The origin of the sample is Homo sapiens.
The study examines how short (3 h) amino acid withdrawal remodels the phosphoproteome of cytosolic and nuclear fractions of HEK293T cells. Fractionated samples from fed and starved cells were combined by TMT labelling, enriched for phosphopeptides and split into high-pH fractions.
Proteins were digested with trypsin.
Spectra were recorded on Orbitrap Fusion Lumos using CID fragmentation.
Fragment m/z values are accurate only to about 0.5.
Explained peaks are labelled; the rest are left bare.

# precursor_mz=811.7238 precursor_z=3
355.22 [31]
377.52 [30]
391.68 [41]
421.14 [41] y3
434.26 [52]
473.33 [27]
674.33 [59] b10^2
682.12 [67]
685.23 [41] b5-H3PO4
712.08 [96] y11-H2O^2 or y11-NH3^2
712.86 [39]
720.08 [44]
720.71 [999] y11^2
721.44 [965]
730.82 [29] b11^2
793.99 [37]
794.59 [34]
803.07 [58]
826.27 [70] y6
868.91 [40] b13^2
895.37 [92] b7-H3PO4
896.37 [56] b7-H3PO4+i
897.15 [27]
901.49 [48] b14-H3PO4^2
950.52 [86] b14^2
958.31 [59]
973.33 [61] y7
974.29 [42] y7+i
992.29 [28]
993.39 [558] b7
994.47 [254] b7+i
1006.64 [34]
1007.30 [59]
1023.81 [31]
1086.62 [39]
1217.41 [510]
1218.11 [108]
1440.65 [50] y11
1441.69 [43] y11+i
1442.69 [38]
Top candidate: [TMT6plex]-TEGVS[Phospho]PIPQEIFEYLMDR, 90%
Error: -1.7 ppm
Explained intensity: 53%
Cleavages seen: 7 of 17
Order taken from the database: T1-I7, P8-E10, M16-R18